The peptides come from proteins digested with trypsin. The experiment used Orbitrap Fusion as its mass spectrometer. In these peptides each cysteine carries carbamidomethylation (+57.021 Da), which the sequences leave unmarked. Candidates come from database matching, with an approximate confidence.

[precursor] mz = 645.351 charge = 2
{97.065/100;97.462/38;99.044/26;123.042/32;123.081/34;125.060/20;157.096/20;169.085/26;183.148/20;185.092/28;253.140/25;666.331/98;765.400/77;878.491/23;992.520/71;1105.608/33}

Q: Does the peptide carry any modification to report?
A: No.

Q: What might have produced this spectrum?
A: SPLNLVFWSAR
Assignment confidence: very high, 99%

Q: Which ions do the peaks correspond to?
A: {"a2": 157.096, "b2": 185.092, "y5": 666.331, "y6": 765.400, "y7": 878.491, "y8": 992.520, "y9": 1105.608}

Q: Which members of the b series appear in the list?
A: b2.

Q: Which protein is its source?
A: Pherophorin domain-containing protein (CHLRE_08g364950v5, A0A2K3DGV5), residues 393 to 403 (other genes whose proteins hold it: 9).

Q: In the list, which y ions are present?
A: y5, y6, y7, y8 and y9.

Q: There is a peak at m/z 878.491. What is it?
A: The signal at m/z 878.491 corresponds to y7, namely the last 7 residues (LVFWSAR), charge 1+.